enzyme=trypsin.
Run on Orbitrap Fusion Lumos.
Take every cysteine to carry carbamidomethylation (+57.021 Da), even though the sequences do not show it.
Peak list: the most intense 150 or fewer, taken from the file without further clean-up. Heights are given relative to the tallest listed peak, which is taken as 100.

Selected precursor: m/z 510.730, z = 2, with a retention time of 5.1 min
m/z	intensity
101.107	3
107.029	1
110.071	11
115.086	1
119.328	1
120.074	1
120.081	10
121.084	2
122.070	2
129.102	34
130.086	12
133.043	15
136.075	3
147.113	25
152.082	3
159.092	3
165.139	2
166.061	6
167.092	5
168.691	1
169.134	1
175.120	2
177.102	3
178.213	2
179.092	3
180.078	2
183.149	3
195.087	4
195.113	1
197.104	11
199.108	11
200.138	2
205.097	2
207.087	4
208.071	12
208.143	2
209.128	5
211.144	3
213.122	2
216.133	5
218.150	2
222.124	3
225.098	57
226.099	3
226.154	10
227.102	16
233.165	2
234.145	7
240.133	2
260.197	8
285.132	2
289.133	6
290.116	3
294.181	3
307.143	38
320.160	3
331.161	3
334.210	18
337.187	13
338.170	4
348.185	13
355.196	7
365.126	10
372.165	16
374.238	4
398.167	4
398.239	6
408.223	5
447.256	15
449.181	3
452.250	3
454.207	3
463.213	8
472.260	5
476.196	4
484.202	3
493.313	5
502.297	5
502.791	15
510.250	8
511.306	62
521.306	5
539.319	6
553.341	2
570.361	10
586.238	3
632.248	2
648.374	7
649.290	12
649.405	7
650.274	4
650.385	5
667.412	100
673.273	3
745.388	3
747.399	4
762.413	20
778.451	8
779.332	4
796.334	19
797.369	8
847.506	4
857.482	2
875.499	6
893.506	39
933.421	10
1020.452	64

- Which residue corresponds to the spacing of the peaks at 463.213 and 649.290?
  Between the peaks lies a gap of 186.077, matching tryptophan (W), for which the residue mass is 186.079.

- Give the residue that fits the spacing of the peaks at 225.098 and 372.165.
  The gap equals 147.067 and corresponds to phenylalanine (F), which has a residue mass of 147.068.

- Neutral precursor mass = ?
  In daltons, 1019.445, from (m/z − 1.00728) × 2.

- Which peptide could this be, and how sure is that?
  #1 SHFWDNSK	99%

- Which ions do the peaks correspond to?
  1020.45 p | 225.10 b2 | 129.10 y1-H2O | 147.11 y1 | 372.17 b3 | 348.19 y3 | 130.09 y1-NH3 | 649.29 y5 | 110.07 imm(H) | 197.10 a2 | 120.08 imm(F) | 933.42 y7 | 463.21 y4 | 234.15 y2 | 216.13 y2-H2O | 779.33 y6-NH3 | 207.09 b2-H2O | 159.09 imm(W) | 673.27 b5 | 331.16 y3-NH3 | 586.24 HFWD internal | 226.10 b2 13C | 449.18 FWD internal | 101.11 imm(K) | 121.08 imm(F) 13C

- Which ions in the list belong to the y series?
  y1, y2, y3, y4, y5 and y7.

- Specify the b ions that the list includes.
  b2, b3 and b5.